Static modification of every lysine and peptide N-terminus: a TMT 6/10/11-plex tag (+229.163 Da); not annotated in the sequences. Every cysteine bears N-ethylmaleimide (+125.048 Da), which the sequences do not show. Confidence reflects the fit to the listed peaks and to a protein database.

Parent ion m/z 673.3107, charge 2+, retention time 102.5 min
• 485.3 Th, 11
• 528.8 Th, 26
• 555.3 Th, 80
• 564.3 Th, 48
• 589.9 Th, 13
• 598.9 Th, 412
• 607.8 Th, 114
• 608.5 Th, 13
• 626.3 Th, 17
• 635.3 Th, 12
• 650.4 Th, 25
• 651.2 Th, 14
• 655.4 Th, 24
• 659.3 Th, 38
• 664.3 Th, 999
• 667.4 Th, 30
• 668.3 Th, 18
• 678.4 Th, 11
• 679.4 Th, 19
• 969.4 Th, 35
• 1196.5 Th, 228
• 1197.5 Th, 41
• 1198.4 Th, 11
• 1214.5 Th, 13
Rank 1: M[Oxidation]QYDWSDR
Assignment confidence: highly likely
Calculated monoisotopic mass: 1344.5971 Da
Bonds covered: 0 of 7
Observed mass: 1344.607 Da
Peak labels:
  664.3 parent-H2O^2
  650.4 b3-H2O

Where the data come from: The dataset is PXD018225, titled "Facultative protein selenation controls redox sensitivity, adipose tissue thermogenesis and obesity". Material from Mus musculus was analysed. Protein digestion was performed with trypsin. Tandem mass spectra were obtained on LTQ Orbitrap Velos by means of CID fragmentation. Fragment tolerance: 0.5 m/z.